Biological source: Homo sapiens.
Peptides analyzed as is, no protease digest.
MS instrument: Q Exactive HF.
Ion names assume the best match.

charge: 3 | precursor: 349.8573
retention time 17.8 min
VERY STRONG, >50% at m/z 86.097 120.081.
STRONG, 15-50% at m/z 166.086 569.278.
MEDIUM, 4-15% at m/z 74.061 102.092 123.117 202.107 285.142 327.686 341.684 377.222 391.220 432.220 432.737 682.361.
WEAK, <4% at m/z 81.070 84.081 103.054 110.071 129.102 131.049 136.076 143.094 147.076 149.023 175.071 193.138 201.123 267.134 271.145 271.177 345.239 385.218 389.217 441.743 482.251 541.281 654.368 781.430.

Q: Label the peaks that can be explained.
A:
* 166.09 = y1+
* 267.13 = y2+
* 175.07 = b2+
* 432.22 = b4+
* 569.28 = b5+
* 285.14 = b5++
* 682.36 = b6+
* 341.68 = b6++
* 781.43 = b7+
* 391.22 = b7++
* 441.74 = b8++
* 432.74 = b8-H2O++
* 147.08 = a2+
* 541.28 = a5+
* 654.37 = a6+
* 201.12 = internal VT
* 74.06 = imm. T
* 86.10 = imm. L/I
* 110.07 = imm. H
* 120.08 = imm. F

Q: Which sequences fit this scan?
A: SSTRHIVTF
Chance of being right: 99%
Could also be: none close